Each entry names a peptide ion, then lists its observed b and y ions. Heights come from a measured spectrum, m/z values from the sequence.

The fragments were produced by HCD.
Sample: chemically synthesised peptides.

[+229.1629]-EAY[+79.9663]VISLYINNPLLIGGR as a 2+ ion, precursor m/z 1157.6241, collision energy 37
175.119	0.280 y1
232.140	0.070 y2
289.162	0.550 y3
359.213	1.000 b1
402.246	0.530 y4
430.250	0.740 b2
515.330	0.280 y5
628.414	0.070 y6
673.280	1.000 b3
725.467	0.610 y7
772.348	0.800 b4
839.510	0.220 y8
885.432	0.530 b5
953.553	0.340 y9
972.464	0.150 b6
1066.637	0.340 y10
1085.548	0.180 b7
1229.700	0.550 y11
1248.611	0.210 b8
1342.784	0.230 y12
1361.696	0.100 b9
1429.816	0.620 y13
1475.739	0.040 b10
1542.900	0.380 y14
1589.781	0.080 b11
1641.969	0.200 y15
1884.998	0.070 y16
1956.035	0.080 y17

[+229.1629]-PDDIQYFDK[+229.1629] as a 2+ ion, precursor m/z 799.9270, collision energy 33
376.276	1.000 y1
442.250	0.470 b2
491.303	0.150 y2
557.277	0.940 b3
638.371	0.150 y3
670.361	0.170 b4
798.419	0.270 b5
801.434	0.200 y4
929.493	0.140 y5
961.483	0.120 b6
1042.577	0.270 y6
1108.551	0.050 b7
1157.604	0.140 y7
1223.578	0.230 b8
1272.631	0.020 y8

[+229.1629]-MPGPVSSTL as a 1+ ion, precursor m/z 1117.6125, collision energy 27
361.211	0.260 b1
458.263	0.030 b2
515.285	0.060 b3
603.335	0.060 y6
660.356	0.010 y7
711.406	0.130 b5
757.409	1.000 y8
798.438	0.070 b6
885.470	0.060 b7
986.518	0.070 b8

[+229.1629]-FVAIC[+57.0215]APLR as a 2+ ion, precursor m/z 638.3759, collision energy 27
175.119	0.720 y1
377.239	1.000 b1
385.256	0.170 y3
456.293	0.140 y4
476.307	0.550 b2
547.344	0.400 b3
616.324	0.200 y5
660.428	0.400 b4
729.408	0.190 y6
800.445	0.450 y7
820.459	0.170 b5
891.496	0.440 b6
899.513	0.370 y8
1101.633	0.120 b8

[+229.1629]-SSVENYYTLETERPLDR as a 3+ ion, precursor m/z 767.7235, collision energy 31
175.119	0.700 y1
328.696	0.200 y5^2+
443.741	0.100 y7^2+
500.283	0.100 y4
901.444	0.200 b13^2+
909.452	0.200 b6
1064.026	1.000 b16^2+

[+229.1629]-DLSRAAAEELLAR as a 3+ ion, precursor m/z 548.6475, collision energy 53
175.119	1.000 y1
246.156	0.180 y2
345.197	0.930 b1
351.211	0.170 b4^2+
359.240	0.130 y3
386.729	0.050 b5^2+
422.248	0.080 b6^2+
457.766	0.140 b7^2+
458.281	0.460 b2
472.324	0.220 y4
522.288	0.350 b8^2+
545.313	0.230 b3
586.809	0.150 b9^2+
601.367	0.110 y5
643.351	0.020 b10^2+
730.409	0.060 y6
801.446	0.110 y7
872.484	0.080 y8
914.526	0.020 b7
943.521	0.070 y9
1043.568	0.030 b8
1172.611	0.020 b9

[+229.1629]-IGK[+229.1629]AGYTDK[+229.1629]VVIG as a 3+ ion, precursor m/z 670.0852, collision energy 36
189.123	0.100 y2
343.254	0.360 b1
379.270	0.200 b3^2+
400.276	0.080 b2
414.789	0.180 b4^2+
443.300	0.200 b5^2+
524.831	0.220 b6^2+
575.355	0.120 b7^2+
632.869	1.000 b8^2+
744.518	0.320 y5
811.498	0.060 b9^2+
833.501	0.400 y12^2+
859.545	0.040 y6
861.032	0.040 b10^2+
910.566	0.020 b11^2+
960.593	0.060 y7
1123.656	0.020 y8
1180.677	0.060 y9
1251.715	0.040 y10
1264.730	0.040 b8

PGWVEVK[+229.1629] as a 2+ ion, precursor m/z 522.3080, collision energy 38
155.081	0.240 b2
341.161	0.630 b3
376.276	0.590 y1
440.229	0.110 b4
475.344	0.590 y2
569.272	0.040 b5
604.387	1.000 y3
703.455	0.550 y4
889.534	0.070 y5
946.556	0.160 y6

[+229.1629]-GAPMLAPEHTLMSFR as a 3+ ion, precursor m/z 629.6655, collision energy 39
120.081	0.030 immonium F
175.119	0.090 y1
287.192	0.060 b1
322.187	0.020 y2
358.229	0.520 b2
409.219	0.070 y3
446.229	0.120 y7^2+
455.282	0.070 b3
510.750	0.010 y8^2+
540.260	0.120 y4
559.277	0.050 y9^2+
567.302	0.030 b9^2+
586.322	1.000 b4
594.795	0.020 y10^2+
617.826	0.020 b10^2+
653.344	0.240 y5
699.406	0.530 b5
754.392	0.370 y6
765.384	0.020 y13^2+
770.443	0.350 b6
891.451	0.170 y7
996.539	0.070 b8
1020.493	0.100 y8
1117.546	0.270 y9
1188.583	0.050 y10

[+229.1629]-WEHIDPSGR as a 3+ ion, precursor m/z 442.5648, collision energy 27
175.119	0.020 y1
208.616	0.100 y4^2+
319.172	0.040 y3
322.672	0.010 y6^2+
341.679	0.690 b3^2+
391.201	0.040 y7^2+
398.221	0.100 b4^2+
416.225	1.000 y4
455.735	0.730 b5^2+
531.252	0.240 y5
545.292	0.200 b2
644.336	0.070 y6
682.351	0.210 b3

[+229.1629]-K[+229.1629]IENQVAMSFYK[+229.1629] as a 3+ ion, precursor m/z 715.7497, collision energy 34
294.218	0.045 b1^2+
350.760	0.030 b2^2+
376.276	0.269 y1
415.281	0.149 b3^2+
472.302	0.179 b4^2+
536.332	1.000 b5^2+
539.339	0.313 y2
585.866	0.731 b6^2+
621.385	0.776 b7^2+
686.407	0.209 y3
686.905	0.209 b8^2+
700.512	0.015 b2
730.421	0.134 b9^2+
773.440	0.328 y4
803.955	0.030 b10^2+
829.555	0.030 b3
904.480	0.179 y5
943.598	0.030 b4
975.517	0.239 y6
1071.656	0.030 b5
1074.586	0.045 y7
1170.725	0.015 b6
1241.762	0.015 b7

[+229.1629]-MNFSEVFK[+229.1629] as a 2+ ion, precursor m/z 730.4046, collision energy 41
361.211	0.740 b1
376.276	0.810 y1
475.254	0.830 b2
523.344	0.870 y2
622.322	0.350 b3
622.413	0.360 y3
709.354	0.420 b4
751.455	0.180 y4
838.397	1.000 b5
937.465	0.400 b6
985.556	0.130 y6
1084.533	0.120 b7
1099.599	0.130 y7

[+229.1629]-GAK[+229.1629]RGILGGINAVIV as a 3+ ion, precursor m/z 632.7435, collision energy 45
118.086	0.020 y1
231.170	0.100 y2
287.192	0.010 b1
436.298	0.030 b4^2+
521.350	0.030 b6^2+
577.892	0.030 b7^2+
606.403	0.030 b8^2+
634.914	0.290 b9^2+
685.424	0.010 y7
691.456	0.190 b10^2+
748.477	1.000 b11^2+
770.001	0.290 y13^2+
783.996	0.140 b12^2+
833.530	0.010 b13^2+
1268.820	0.010 b9